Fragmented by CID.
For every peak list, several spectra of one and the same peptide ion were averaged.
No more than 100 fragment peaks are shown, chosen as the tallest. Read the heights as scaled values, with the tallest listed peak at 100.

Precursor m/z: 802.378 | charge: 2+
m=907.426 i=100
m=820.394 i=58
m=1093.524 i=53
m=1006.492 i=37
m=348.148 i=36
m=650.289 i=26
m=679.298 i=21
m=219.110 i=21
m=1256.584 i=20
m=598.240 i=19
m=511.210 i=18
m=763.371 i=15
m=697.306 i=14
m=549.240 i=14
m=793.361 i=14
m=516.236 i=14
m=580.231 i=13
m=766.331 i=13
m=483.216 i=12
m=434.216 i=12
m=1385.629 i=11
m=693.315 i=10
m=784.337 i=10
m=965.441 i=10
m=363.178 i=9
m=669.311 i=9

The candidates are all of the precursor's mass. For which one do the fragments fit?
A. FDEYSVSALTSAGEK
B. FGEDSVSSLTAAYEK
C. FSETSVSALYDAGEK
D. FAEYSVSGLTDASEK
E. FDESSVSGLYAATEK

D, sequence FAEYSVSGLTDASEK.

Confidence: 99%
Fragment matches: 907.43 (y9), 820.39 (y8), 1093.52 (y11), 1006.49 (y10), 348.15 (b3), 650.29 (y6), 679.30 (b6-H2O), 219.11 (b2), 1256.58 (y12), 598.24 (b5), 511.21 (b4), 763.37 (y7), 697.31 (b6), 549.24 (y5), 793.36 (prec-H2O 2+), 580.23 (b5-H2O), 766.33 (b7-H2O), 483.22 (a4), 434.22 (y4), 1385.63 (y13), 693.32 (y13 2+), 784.34 (b7), 363.18 (y3), 669.31 (a6)